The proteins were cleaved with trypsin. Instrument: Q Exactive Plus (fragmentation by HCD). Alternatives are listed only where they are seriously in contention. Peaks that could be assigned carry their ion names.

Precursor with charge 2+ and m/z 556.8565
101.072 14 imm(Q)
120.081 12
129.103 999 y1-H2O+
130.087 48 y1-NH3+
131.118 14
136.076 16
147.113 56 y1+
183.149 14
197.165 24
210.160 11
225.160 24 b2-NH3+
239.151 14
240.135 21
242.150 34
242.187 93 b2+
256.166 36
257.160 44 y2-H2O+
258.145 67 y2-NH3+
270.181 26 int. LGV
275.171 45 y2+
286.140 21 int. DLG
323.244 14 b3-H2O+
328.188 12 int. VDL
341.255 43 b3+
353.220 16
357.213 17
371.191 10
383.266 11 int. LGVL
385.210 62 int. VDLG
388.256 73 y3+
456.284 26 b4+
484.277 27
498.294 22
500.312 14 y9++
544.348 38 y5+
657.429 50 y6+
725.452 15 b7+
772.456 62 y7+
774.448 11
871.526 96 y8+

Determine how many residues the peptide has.
10 residues long.

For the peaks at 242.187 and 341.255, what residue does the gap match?
They sit 99.068 apart, and that matches valine (V) (residue mass 99.068).

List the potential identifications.
LKVDLGVLQK
Assignment confidence: 99%

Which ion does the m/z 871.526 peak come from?
The ion y8+ gives the peak at m/z 871.526; it corresponds to the last 8 residues (VDLGVLQK), charge 1+.

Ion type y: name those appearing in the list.
y1, y2, y3, y5, y6, y7, y8 and y9.